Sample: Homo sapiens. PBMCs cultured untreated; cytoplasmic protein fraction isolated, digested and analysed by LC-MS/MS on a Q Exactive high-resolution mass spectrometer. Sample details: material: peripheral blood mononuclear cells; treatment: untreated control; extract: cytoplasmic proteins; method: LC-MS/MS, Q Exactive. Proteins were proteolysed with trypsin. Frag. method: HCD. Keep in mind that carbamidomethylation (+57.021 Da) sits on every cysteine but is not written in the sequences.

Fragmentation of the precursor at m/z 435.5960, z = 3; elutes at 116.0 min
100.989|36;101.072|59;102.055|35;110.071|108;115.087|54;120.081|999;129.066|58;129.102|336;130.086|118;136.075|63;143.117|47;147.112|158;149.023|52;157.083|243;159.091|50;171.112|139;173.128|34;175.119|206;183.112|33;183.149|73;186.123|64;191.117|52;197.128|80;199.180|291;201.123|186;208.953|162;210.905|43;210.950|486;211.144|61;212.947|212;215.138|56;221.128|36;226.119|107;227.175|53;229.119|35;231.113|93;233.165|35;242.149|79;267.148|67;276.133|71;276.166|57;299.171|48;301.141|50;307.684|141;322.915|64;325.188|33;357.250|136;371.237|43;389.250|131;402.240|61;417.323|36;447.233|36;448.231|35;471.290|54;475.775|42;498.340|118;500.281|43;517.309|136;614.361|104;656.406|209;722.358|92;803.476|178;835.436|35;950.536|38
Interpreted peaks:
* 120.081 = F immonium
* 129.102 = y1-H2O
* 130.086 = y1-NH3
* 147.112 = y1
* 199.180 = a2
* 227.175 = b2
* 242.149 = LGA internal
* 276.133 = GAF internal
* 325.188 = NPL internal
* 357.250 = y3
* 402.240 = y7^2+
* 447.233 = FGKN internal
* 471.290 = y4
* 475.775 = y8^2+
* 656.406 = y6
* 803.476 = y7
* 950.536 = y8
Proposed peptides:
  ILGAFFGKNPLK - 0.99
Calculated monoisotopic mass: 1303.7652 Da
Precursor mass error: +0.7 ppm
Share of listed intensity explained: 41%
Bonds covered: 7 of 11
Measured neutral mass: 1303.766 Da